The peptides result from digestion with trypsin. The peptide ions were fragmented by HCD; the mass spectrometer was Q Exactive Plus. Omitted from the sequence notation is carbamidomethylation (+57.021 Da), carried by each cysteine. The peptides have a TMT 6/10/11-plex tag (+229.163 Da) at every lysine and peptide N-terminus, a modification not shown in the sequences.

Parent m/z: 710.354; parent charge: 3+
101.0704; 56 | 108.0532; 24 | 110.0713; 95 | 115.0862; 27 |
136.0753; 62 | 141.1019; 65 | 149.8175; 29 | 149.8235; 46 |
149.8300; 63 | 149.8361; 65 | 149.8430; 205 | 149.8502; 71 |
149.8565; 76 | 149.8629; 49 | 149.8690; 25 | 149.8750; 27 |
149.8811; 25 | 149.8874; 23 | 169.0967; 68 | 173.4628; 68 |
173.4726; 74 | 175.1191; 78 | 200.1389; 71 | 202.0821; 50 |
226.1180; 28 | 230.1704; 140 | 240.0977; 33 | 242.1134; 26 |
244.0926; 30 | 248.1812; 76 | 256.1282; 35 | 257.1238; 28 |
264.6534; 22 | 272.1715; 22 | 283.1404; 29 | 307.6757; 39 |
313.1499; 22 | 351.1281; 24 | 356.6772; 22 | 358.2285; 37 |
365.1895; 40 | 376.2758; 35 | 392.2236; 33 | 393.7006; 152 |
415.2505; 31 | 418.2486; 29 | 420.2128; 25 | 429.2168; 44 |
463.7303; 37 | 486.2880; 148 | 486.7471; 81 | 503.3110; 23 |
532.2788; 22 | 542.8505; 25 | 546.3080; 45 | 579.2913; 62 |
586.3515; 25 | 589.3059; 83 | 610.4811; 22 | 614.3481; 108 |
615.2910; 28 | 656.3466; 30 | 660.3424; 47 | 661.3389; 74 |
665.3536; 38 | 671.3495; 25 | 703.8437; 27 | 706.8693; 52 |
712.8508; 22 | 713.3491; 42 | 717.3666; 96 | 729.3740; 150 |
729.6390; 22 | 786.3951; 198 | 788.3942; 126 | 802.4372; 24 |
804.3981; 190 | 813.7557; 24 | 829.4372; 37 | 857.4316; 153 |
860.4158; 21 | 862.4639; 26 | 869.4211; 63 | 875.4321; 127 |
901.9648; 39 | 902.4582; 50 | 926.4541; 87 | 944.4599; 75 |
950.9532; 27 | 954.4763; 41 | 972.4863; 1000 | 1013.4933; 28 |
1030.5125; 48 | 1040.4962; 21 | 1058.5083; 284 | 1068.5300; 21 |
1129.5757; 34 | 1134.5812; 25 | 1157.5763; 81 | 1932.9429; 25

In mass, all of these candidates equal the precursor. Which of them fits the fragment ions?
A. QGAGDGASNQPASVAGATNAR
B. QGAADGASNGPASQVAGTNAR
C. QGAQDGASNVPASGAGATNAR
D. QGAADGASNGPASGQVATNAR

C
The b and y ions that match come to 8 for A, 7 for B, 19 for C and 7 for D.

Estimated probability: 99%
Peaks accounted for: imm(Q) 101.0704, internal PA-CO 141.1019, internal PA 169.0967, y1 175.1191, internal SN 202.0821, tag ion 230.1704, internal QD 244.0926, internal PAS 256.1282, internal GAQ 257.1238, internal PASG 313.1499, b1 358.2285, y9-H2O++ 393.7006, b2 415.2505, y10-H2O++ 429.2168, b3 486.2880, y11++ 486.7471, y5 532.2788, a4 586.3515, y6 589.3059, b4 614.3481, y7 660.3424, y8 717.3666, b5 729.3740, b6 786.3951, y9 804.3981, a7 829.4372, b7 857.4316, y10 875.4321, b8-H2O 926.4541, b8 944.4599, y11-H2O 954.4763, y11 972.4863, a9 1030.5125, b9-H2O 1040.4962, b9 1058.5083, a10 1129.5757, b10 1157.5763